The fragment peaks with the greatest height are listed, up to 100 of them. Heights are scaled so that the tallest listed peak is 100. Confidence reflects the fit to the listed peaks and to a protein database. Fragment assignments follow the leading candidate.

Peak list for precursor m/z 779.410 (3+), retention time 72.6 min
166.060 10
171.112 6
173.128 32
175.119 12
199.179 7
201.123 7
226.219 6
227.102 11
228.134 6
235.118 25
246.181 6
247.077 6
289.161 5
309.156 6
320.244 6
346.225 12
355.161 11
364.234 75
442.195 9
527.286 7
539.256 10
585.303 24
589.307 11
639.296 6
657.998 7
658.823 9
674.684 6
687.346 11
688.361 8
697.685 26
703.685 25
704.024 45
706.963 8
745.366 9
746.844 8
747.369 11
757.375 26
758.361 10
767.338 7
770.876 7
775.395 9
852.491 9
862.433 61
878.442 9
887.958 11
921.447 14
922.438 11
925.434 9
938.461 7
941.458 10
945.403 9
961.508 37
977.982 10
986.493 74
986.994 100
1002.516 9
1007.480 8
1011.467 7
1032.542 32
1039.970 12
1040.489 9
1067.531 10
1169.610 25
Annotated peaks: 171.112 -> int AV; 175.119 -> y(1); 199.179 -> a(2); 228.134 -> int NI; 235.118 -> int HP; 346.225 -> b(3)-H2O; 364.234 -> b(3); 442.195 -> int PTEN; 585.303 -> y(11)(2+); 589.307 -> y(5); 657.998 -> y(18)(3+); 688.361 -> y(6); 703.685 -> y(19)(3+); 704.024 -> y(19)(3+) iso1; 775.395 -> y(7); 862.433 -> y(8); 878.442 -> y(16)-H2O(2+); 961.508 -> y(9); 977.982 -> y(18)-NH3(2+); 986.493 -> y(18)(2+); 986.994 -> y(18)(2+) iso1; 1002.516 -> b(9)-NH3; 1032.542 -> y(10); 1169.610 -> y(11)
Rank 1: LIHPTENITFHAVSSVVNNSR at M+1 [85%] / anything else [15%]
Formula: C102H163N31O32; Calculated monoisotopic mass: 2334.2080 Da; Matched intensity: 62%; Cleavages seen: 10 of 20; Taxon: Homo sapiens; Observed mass: 2335.208 Da (M+1 peak); Residues the ladder does not order: P4-F10, V17-S20

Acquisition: Organism: Homo sapiens. Conditions of this sample: material: colon mucosal biopsy (sigmoid colon); clinical group: healthy; treatment: RNAlater; time: 0 min before stabilization; method: label-free nanoLC-MS/MS, Q Exactive Plus, positive HCD. Digest: trypsin. Ions fragmented via HCD.